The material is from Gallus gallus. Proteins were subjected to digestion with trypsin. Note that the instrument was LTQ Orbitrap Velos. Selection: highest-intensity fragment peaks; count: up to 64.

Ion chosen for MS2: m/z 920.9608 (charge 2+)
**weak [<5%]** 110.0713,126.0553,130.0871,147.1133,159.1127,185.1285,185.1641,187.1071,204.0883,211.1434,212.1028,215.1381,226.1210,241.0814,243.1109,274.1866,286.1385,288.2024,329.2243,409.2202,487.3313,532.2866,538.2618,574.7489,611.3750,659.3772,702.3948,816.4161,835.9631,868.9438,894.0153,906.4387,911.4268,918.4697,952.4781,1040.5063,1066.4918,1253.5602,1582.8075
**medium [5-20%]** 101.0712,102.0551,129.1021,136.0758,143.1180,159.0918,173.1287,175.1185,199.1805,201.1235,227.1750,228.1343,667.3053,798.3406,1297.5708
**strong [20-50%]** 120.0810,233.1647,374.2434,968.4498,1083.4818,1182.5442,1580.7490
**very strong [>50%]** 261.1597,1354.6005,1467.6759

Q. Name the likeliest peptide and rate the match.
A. FIILGDVDGLMEEFSR
Confidence: high, 99%

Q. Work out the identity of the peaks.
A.
y12: 1354.60
b2: 261.16
y13: 1467.68
Imm-F: 120.08
a2: 233.16
b3: 374.24
y9: 1083.48
y8: 968.45
y10: 1182.54
y14: 1580.75
internal-II-28: 199.18
internal-II: 227.18
y6: 798.34
y1: 175.12
y11: 1297.57
y5: 667.31
Imm-E: 102.06
y7: 911.43
y3: 409.22
y4: 538.26
b4: 487.33
internal-LGD: 286.14
b6: 659.38

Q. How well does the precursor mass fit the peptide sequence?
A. The calculated m/z equals 920.9611; accordingly, the error equals -0.3 ppm.

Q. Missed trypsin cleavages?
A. It has none.

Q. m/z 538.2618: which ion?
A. The identity of the m/z 538.2618 peak is y4: the last 4 residues (EFSR), charge 1+.

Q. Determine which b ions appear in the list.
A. b2, b3, b4 and b6.